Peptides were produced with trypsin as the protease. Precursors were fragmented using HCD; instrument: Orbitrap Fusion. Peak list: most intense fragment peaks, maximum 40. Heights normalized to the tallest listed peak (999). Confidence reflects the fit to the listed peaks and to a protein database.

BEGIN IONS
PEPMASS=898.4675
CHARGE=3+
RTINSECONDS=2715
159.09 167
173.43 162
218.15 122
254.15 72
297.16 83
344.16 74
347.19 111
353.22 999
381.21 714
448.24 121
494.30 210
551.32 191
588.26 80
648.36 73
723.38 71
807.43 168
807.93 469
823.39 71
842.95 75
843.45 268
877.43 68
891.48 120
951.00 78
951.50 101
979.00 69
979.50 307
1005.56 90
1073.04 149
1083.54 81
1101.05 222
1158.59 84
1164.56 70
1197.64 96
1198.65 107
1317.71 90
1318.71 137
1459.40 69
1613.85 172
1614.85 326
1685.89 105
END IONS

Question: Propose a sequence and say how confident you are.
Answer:
1. (pyro)-QIGVIGWGSQAPAQAQNLKDSLTEAK: secure, 99%

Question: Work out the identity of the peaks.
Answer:
* 353.22 = a4
* 381.21 = b4
* 1614.85 = y15 13C
* 494.30 = b5
* 551.32 = b6
* 1613.85 = y15
* 807.43 = y15^2
* 159.09 = imm W
* 1318.71 = y12 13C
* 218.15 = y2
* 448.24 = y4
* 891.48 = y8
* 347.19 = y3
* 1317.71 = y12
* 297.16 = internal-QAP
* 842.95 = y16^2
* 344.16 = internal-GSQA
* 648.36 = y6
* 254.15 = a3
* 723.38 = y13^2
* 979.00 = y19^2